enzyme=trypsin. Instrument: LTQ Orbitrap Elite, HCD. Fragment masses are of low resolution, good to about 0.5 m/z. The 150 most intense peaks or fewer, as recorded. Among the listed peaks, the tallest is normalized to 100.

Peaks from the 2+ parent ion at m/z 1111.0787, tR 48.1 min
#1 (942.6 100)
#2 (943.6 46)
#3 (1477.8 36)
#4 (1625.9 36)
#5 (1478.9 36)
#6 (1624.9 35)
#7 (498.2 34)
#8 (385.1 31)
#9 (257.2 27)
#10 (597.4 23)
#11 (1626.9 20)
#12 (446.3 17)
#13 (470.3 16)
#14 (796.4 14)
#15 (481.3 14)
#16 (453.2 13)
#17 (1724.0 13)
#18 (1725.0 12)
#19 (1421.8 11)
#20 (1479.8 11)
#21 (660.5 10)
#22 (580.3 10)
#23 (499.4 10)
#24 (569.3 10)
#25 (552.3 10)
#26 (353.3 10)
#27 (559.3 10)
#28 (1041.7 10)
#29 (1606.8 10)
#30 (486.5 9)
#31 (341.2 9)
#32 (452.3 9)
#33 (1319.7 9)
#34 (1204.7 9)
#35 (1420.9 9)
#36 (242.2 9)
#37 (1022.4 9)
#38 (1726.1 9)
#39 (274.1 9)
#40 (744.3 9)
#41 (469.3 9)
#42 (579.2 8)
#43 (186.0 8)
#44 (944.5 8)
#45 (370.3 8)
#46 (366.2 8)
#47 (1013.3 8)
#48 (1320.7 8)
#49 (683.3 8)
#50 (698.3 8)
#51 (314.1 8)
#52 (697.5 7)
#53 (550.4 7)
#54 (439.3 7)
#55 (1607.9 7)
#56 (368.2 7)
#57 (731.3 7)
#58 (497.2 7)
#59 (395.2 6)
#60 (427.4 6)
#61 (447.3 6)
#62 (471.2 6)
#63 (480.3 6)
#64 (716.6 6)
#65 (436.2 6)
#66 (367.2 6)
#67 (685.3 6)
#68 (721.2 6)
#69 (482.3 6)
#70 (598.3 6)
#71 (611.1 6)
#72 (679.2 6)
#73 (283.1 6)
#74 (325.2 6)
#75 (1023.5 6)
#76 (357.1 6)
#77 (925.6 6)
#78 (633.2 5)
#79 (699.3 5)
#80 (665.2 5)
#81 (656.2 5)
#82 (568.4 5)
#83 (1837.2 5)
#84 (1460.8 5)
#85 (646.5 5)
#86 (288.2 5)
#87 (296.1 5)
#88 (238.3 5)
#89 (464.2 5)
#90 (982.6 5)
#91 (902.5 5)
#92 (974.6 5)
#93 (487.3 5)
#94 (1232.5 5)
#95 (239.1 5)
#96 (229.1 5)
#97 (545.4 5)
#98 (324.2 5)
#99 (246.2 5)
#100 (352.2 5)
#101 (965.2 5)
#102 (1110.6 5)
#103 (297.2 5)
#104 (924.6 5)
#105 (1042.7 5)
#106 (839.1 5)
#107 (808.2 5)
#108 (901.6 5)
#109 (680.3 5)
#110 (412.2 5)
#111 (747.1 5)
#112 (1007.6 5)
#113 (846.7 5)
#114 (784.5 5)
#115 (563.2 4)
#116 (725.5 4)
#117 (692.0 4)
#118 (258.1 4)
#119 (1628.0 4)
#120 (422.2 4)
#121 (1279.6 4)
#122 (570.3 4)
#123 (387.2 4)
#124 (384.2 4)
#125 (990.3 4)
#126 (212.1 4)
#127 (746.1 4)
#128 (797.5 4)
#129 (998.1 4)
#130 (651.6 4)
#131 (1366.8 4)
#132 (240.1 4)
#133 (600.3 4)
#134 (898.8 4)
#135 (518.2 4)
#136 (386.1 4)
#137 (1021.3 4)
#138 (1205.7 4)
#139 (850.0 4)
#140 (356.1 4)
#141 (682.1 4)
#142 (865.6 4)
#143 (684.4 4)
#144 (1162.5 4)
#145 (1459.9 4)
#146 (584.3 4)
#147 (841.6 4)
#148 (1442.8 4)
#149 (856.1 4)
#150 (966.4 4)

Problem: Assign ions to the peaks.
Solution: 246.2 = y2 +VK, 446.3 = y4 +AE, 559.3 = y5 +I, 660.5 = y6 +T, 942.6 = y9 +PNA, 1041.7 = y10 +V, 1204.7 = y11 +Y, 1319.7 = y12 +D, 1420.9 = y13 +T, 1477.8 = y14 +G, 1624.9 = y15 +F, 1724.0 = y16 +V, 257.2 = b3 +AGQ, 385.1 = b4 +Q, 498.2 = b5 +L, 597.4 = b6 +V, 744.3 = b7 +F, 902.5 = b9 +GT, 924.6 = y9-H2O, 925.6 = y9-NH3, 1459.9 = y14-H2O, 1460.8 = y14-NH3, 1606.8 = y15-H2O, 368.2 = b4-NH3, 480.3 = b5-H2O, 481.3 = b5-NH3, 580.3 = b6-NH3, 784.5 = b8-NH3, 1162.5 = b11-H2O, 470.3 = a5, 386.1 = b4 13C, 447.3 = y4 13C, 482.3 = b5-NH3 13C, 499.4 = b5 13C, 598.3 = b6 13C, 943.6 = y9 13C, 1042.7 = y10 13C, 1205.7 = y11 13C, 1320.7 = y12 13C, 1478.9 = y14 13C, 1625.9 = y15 13C, 1725.0 = y16 13C

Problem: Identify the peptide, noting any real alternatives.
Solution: AGQQLVFGTDYVPNATIAEVK, 99%

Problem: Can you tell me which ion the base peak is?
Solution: The ion observed at m/z 942.6 is y9. It represents the last 9 residues (PNATIAEVK), charge 1+.